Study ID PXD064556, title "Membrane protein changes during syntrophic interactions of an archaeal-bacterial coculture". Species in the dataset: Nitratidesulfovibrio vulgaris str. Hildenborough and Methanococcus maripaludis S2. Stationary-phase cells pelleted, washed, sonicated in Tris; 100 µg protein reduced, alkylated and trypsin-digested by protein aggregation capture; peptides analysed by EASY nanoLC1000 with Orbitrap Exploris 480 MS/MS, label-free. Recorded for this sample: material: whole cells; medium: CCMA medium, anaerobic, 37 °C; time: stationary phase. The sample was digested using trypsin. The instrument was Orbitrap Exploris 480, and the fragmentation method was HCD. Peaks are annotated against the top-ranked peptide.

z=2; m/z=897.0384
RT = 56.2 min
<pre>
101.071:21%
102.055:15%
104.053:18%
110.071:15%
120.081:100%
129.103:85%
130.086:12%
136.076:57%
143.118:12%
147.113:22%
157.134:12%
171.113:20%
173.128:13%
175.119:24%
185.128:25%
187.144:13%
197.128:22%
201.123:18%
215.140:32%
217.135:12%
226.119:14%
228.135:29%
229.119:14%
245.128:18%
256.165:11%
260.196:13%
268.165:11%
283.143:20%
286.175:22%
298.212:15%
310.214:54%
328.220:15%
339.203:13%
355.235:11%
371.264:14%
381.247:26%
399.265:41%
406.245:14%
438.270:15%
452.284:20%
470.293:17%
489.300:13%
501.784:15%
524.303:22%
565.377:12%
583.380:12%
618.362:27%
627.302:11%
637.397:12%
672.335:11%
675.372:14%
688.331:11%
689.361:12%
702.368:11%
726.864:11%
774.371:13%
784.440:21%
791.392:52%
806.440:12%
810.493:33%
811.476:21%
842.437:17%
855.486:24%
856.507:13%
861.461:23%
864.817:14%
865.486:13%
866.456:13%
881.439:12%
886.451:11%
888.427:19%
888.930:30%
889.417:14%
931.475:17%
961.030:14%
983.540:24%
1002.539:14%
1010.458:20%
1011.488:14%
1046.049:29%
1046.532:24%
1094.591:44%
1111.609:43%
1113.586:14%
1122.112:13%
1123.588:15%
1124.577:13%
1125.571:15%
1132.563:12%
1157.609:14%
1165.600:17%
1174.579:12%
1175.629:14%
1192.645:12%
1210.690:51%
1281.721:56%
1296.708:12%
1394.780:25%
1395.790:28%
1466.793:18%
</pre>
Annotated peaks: 147.113: y(1) +K; 260.196: y(2) +L; 524.303: y(4) +TY; 637.397: y(5) +L; 855.486: y(7) +AF; 983.540: y(8) +Q; 1111.609: y(9) +Q; 1210.690: y(10) +V; 1281.721: y(11) +A; 1394.780: y(12) +L; 215.140: b(2) +LT; 328.220: b(3) +L; 399.265: b(4) +A; 583.380: b(6) +LA; 810.493: b(8) +VQ; 129.103: y(1)-18; 130.086: y(1)-17; 1094.591: y(9)-17; 197.128: b(2)-18; 310.214: b(3)-18; 381.247: b(4)-18; 565.377: b(6)-18; 187.144: a(2); 371.264: a(4); 256.165: int(ALA); 268.165: int(TLA-18); 286.175: int(TLA); 298.212: int(LAL); 355.235: int(ALAV); 101.071: immonium Q; 120.081: immonium F; 136.076: immonium Y; 1395.790: y(12) M+1
Rank 1: LTLALAVQQAFLTYLK (confidence 0.99)
Elemental formula: C86H141N19O22
Calculated monoisotopic mass: 1792.0499 Da
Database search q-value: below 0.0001
From protein: Outer membrane efflux protein (DVU_3097, Q726L0)
Stretches of unproven order: L1-T2, A10-F11, T13-Y14
Probable co-eluting peptide: AMLQDIAVLTGGQVVSEDMGIKLENISVADLGTAK, 4+, precursor 897.48. Ions: 489.300: y(5); 672.335: b(6); 842.437: b(8); 861.461: y(9); 1113.586: b(11)